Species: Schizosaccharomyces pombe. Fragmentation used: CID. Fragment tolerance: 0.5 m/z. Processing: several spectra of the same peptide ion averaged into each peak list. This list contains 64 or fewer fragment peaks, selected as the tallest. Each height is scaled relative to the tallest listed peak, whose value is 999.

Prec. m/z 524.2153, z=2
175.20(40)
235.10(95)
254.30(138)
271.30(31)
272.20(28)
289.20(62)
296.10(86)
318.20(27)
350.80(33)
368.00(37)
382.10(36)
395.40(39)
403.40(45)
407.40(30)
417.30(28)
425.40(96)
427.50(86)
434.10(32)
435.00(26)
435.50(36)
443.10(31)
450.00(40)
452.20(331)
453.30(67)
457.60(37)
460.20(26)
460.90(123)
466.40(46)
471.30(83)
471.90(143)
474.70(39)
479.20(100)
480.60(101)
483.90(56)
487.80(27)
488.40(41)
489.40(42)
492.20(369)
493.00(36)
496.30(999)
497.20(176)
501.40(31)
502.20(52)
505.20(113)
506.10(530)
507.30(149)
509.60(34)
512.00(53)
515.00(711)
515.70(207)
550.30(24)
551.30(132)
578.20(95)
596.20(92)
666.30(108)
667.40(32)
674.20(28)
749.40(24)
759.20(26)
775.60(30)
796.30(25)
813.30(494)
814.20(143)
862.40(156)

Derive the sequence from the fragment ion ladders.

Precursor (2+) at m/z 524.2153: neutral mass 1046.416 Da.

Beginning at water plus a proton (19.018), read the y ions from the C-terminus:
y1 175.20: +156.18 = R
y2 289.20: +114.00 = N
y3 452.20: +163.00 = Y
y4 551.30: +99.10 = V
y5 666.30: +115.00 = D
y6 813.30: +147.00 = maybe F, or M(+15.99)
From the end of the y ladder to the whole peptide (MH+): 234.12 = an unresolved gap

b ladder, read from the N-terminal end, beginning with a proton (1.007):
b? 235.10: +234.09 = an unresolved gap
b? 382.10: +147.00 = maybe F, or M(+15.99)
b? 596.20: +214.10 = a gap that may be D + V, or L/I + T (this step gives no order)
b? 759.20: +163.00 = Y
MH+ minus water minus the last b ion: 270.21 = a gap that may be N + R (this step gives no order)

From these steps alone: {234.09}{147.00}DVYNR.

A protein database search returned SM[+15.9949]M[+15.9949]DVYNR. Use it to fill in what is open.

234.09 Da is SM[+15.9949], whose residues add up to 234.067.
147.00 Da is M[+15.9949], whose residues add up to 147.035.
Its calculated mass is 1046.416 Da, and the precursor gives 1046.416.

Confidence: high
Marked peaks: y1 = 175.20, b2 = 235.10, y2 = 289.20, b3 = 382.10, y3 = 452.20, y3 13C = 453.30, y7-H2O++ = 471.90, b4-H2O = 479.20, y7++ = 480.60, p-H2O++ = 515.00, y4 = 551.30, b5-H2O = 578.20, b5 = 596.20, y5 = 666.30, y5 13C = 667.40, b6 = 759.20, y6-NH3 = 796.30, y6 = 813.30, y6 13C = 814.20